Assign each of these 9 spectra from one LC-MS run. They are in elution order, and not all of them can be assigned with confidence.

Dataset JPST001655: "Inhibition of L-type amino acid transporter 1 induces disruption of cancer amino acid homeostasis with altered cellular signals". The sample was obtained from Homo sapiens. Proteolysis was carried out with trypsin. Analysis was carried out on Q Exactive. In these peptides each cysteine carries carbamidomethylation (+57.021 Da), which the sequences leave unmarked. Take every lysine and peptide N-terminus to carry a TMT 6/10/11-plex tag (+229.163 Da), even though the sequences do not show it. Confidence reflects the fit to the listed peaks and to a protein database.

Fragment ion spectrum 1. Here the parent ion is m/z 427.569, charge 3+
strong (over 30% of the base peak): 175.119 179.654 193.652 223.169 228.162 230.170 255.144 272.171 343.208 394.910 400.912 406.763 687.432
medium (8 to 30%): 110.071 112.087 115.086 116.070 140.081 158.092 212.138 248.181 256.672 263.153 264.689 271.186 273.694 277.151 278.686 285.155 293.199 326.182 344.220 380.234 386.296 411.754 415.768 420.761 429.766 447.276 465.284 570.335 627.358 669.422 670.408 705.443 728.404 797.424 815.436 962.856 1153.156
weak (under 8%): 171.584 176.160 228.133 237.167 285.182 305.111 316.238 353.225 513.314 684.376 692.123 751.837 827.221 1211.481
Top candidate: unidentified

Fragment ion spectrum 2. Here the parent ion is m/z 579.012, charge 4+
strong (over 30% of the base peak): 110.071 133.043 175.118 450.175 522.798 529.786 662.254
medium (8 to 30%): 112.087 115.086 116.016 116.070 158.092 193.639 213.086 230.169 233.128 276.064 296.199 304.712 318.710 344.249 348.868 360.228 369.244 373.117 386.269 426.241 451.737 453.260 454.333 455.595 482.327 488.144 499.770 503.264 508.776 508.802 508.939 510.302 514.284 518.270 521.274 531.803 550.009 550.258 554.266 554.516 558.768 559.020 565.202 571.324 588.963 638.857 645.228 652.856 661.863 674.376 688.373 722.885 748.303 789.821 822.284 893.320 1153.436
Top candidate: unknown

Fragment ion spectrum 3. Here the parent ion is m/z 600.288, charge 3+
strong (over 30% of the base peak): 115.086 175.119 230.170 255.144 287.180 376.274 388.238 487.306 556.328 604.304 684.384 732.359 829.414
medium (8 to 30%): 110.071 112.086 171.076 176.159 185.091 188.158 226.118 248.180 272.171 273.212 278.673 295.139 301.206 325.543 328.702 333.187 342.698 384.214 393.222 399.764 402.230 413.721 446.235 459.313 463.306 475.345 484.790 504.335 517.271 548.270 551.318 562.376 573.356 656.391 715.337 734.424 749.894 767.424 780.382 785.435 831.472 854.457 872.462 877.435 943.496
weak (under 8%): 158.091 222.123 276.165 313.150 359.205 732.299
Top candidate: ASVS[+79.9663]QTSPQSASSPR
Match confidence: 95%
Residues whose order the peaks leave open: S4-S7
Identified fragments:
mz,ion
175.119,y1
272.171,y2
359.205,y3
446.235,y4
517.271,y5
604.304,y6
732.359,y7
829.414,y8
301.206,b1
388.238,b2
487.306,b3
158.091,y1-NH3
255.144,y2-NH3
715.337,y7-NH3
556.328,b4-H3PO4
684.384,b5-H3PO4
785.435,b6-H3PO4
872.462,b7-H3PO4
273.212,a1
459.313,a3
185.091,internal-SP
226.118,internal-PQ
295.139,internal-SPQ-H2O
313.150,internal-SPQ
112.086,imm(R-NH3)
230.170,tag ion

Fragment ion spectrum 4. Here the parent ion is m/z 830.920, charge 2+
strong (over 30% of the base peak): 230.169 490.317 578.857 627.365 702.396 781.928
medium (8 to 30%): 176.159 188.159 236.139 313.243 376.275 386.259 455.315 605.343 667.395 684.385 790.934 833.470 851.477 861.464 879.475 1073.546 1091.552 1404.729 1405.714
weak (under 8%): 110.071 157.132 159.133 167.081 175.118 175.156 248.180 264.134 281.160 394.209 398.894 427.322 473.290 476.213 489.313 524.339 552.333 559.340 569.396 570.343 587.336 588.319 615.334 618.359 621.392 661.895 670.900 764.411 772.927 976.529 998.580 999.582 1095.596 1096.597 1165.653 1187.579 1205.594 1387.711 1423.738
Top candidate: unidentified

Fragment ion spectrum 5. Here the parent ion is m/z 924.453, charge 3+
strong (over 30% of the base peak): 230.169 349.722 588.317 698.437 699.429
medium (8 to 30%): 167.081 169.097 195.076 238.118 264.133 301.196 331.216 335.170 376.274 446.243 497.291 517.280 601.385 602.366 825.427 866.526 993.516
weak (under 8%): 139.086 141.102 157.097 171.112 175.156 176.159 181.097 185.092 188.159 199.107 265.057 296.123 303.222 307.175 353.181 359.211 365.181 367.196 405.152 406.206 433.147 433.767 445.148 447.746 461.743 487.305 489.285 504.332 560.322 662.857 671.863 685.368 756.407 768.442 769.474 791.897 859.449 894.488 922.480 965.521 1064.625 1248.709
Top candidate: ESAAPAS[+79.9663]PAPS[+79.9663]PAPSPTPAPPQK
Match confidence: 90%
Next best: ESAAPAS[+79.9663]PAPSPAPS[+79.9663]PTPAPPQK - 5%
The doubt is over which residue is modified.
Residues whose order the peaks leave open: S7-A13, P14-S15, P16-T17
Identified fragments (best match):
mz,ion
376.274,y1
504.332,y2
601.385,y3
301.196,y3²⁺
698.437,y4
349.722,y4²⁺
769.474,y5
866.526,y6
433.767,y6²⁺
1064.625,y8
1248.709,y10
359.211,b1
446.243,b2
517.280,b3
588.317,b4
685.368,b5
756.407,b6
487.305,y2-NH3
825.427,b7-H3PO4
922.480,b8-H3PO4
993.516,b9-H3PO4
331.216,a1
489.285,a3
560.322,a4
141.102,internal-AP-CO
157.097,internal-PS-CO
167.081,internal-PS-H2O
169.097,internal-AP
171.112,internal-PT-CO
181.097,internal-PT-H2O
185.092,internal-PS
199.107,internal-PT
265.057,internal-S[+79.9663]P
353.181,internal-PAPS
367.196,internal-PTPA
433.147,internal-PAS[+79.9663]P
230.169,tag ion

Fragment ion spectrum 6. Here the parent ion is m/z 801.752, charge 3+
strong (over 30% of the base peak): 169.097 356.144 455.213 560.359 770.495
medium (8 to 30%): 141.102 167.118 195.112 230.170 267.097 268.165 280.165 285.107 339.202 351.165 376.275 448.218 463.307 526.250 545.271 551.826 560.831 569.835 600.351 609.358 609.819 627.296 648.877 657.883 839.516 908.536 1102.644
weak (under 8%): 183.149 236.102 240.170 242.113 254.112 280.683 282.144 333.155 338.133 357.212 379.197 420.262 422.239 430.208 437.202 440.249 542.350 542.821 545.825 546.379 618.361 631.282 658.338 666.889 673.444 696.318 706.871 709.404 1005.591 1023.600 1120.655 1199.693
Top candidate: unidentified

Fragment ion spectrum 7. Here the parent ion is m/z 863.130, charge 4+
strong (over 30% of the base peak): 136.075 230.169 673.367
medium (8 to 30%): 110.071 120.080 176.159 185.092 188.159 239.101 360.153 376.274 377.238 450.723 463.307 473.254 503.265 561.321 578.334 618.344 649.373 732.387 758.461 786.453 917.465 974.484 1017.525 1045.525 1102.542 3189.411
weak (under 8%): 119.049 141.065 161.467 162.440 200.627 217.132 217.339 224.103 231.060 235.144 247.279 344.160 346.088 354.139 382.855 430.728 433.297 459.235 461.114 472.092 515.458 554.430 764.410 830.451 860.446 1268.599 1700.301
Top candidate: FPSGNQGGAGPSQGSGGGTGGSVYTEDNDDDLYG
Match confidence: 90%
Residues whose order the peaks leave open: P2-S3, P11-L32, Y33-G34
Identified fragments:
mz,ion
239.101,y2
377.238,b1
561.321,b3
618.344,b4
732.387,b5
860.446,b6
917.465,b7
974.484,b8
1045.525,b9
1102.542,b10
1017.525,a9
346.088,internal-DDD
360.153,internal-SQGS
120.080,imm(F)
136.075,imm(Y)
230.169,tag ion

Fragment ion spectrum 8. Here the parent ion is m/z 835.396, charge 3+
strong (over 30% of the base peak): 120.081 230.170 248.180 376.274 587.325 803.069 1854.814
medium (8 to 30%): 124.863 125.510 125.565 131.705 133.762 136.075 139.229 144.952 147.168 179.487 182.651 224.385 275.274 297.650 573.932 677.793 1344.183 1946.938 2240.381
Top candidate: none found

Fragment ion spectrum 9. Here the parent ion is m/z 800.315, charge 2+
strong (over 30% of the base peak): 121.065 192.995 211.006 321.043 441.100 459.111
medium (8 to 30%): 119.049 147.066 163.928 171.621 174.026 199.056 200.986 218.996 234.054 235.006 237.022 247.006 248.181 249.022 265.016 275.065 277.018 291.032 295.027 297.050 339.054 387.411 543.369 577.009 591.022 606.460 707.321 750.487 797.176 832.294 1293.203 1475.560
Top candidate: unidentified